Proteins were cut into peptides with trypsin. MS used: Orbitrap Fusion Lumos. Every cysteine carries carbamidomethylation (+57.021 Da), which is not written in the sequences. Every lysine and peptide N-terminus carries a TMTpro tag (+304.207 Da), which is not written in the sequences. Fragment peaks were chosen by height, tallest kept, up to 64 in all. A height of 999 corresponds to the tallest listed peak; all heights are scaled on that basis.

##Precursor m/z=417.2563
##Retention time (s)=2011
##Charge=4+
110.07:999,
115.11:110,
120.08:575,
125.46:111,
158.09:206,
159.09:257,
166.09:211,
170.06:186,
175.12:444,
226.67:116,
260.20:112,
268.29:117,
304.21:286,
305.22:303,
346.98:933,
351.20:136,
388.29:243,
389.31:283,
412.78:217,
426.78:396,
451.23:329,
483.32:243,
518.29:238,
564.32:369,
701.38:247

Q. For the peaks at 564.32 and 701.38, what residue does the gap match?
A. It works out to 137.06, which fits histidine (H) (residue mass 137.06).

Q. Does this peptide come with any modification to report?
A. Nope.

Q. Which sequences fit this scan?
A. DKLHLFER
Estimated probability: 99%

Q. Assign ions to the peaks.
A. 110.07 imm H, 120.08 imm F, 175.12 y1+, 426.78 b2++, 564.32 y4+, 451.23 y3+, 305.22 intact tag, 701.38 y5+, 483.32 b3++, 158.09 y1-NH3+, 351.20 y5++

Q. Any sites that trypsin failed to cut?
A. Yes; the enzyme missed 1, after K2.